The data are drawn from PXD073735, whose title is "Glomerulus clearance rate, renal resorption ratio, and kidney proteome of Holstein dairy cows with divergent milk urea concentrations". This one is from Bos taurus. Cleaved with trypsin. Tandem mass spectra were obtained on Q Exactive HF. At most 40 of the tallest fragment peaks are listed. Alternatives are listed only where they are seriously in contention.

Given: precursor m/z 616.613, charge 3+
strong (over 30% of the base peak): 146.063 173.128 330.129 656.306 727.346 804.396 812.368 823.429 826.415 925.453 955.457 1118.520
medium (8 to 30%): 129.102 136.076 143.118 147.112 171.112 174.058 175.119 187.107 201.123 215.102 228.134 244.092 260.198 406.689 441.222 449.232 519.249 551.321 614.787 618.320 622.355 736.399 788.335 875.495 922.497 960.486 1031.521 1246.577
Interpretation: (ac)-MVDDVQYEVASQHER
How sure: confident
Formula: C77H118N22O29S
Cleavages seen: 9 of 14
Source protein: Solute carrier family 7 member 7 (SLC7A7, A0A3Q1LXY7)
Protein positions: 33-47
Protein's organism: Bos taurus
Order not fixed by the main ion series: V2-V5, S11-Q12, H13-E14
Marked peaks: y6 (727.346) | y9 (1118.520) | int. VDD (330.129) | y8 (955.457) | y7 (826.415) | y5 (656.306) | a1 (146.063) | b1 (174.058) | y10-H2O(2+) (614.787) | y10 (1246.577) | y1 (175.119) | imm Y (136.076) | y3 (441.222)
Looks chimeric with: SIAGVWVEASGR/2 at m/z 616.33, with b2 (201.123) | y5 (519.249) | y6 (618.320) | y7 (804.396) | y9 (960.486) | y10 (1031.521)